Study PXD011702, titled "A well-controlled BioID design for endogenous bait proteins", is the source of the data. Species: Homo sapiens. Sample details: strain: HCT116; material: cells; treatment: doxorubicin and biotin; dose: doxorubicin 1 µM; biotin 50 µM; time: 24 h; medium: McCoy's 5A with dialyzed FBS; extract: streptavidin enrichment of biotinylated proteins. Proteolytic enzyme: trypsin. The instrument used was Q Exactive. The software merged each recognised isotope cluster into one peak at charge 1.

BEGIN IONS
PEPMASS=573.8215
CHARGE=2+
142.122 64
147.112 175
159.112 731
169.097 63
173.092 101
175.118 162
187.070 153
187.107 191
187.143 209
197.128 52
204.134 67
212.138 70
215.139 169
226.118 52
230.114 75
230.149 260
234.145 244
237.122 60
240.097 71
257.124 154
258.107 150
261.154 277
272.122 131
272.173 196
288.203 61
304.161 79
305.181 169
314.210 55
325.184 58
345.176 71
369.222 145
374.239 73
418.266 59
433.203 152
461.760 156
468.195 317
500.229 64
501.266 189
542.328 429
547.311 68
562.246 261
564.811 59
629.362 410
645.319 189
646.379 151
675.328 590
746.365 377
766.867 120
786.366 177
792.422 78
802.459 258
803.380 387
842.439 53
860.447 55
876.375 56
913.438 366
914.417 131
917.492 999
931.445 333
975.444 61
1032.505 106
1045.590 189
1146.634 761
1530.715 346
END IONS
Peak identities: 147.112 y(1), 204.134 y(2), 305.181 y(3), 418.266 y(4), 547.311 y(5), 646.379 y(6), 802.459 y(8), 917.492 y(9), 1045.590 y(10), 230.149 b(2), 345.176 b(3), 501.266 b(5), 187.107 y(2)-NH3, 212.138 b(2)-H2O, 564.811 prec-H2O^2+, 1146.634 prec, 272.122 DGV internal
Interpretation: TKDGVVEITGK (confidence 99%)
Theoretical neutral mass: 1145.6292 Da
Error: -0.7 ppm
Share of listed intensity explained: 31%
Bond coverage: 9 of 10
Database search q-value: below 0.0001
Protein: Heat shock protein beta-1 (HSPB1, P04792)
Location: 113-123
Organism: Homo sapiens
Order taken from the database: G4-V5